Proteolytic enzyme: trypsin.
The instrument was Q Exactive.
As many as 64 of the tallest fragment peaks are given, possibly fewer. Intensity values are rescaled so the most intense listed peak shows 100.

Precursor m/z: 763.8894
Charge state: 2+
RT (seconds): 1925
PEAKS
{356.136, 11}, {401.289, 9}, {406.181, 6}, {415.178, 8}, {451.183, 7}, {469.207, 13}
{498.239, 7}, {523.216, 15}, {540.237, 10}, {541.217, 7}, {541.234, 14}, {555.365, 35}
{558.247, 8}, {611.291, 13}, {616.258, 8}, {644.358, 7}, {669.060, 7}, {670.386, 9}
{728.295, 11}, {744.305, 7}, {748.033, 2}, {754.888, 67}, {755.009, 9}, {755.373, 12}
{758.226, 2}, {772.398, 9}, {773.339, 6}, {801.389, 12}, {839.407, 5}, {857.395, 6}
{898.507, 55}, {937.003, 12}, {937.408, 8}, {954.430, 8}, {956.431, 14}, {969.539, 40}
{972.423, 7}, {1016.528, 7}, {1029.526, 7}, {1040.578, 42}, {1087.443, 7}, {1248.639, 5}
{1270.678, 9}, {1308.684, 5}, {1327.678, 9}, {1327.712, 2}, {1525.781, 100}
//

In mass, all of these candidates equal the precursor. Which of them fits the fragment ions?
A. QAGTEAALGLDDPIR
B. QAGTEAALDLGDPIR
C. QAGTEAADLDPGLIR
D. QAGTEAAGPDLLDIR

(C)
The b and y ion matches total 6 for A, 8 for B, 12 for C and 6 for D.

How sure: confident
Interpreted peaks:
m/z 401.29: y3
m/z 469.21: b5-H2O
m/z 540.24: b6-H2O
m/z 541.22: b6-NH3
m/z 555.37: y5
m/z 558.25: b6
m/z 670.39: y6
m/z 744.31: b8
m/z 754.89: precursor-H2O++
m/z 755.37: precursor-NH3++
m/z 857.40: b9
m/z 898.51: y8
m/z 954.43: b10-H2O
m/z 969.54: y9
m/z 972.42: b10
m/z 1040.58: y10
m/z 1270.68: y12
m/z 1327.68: y13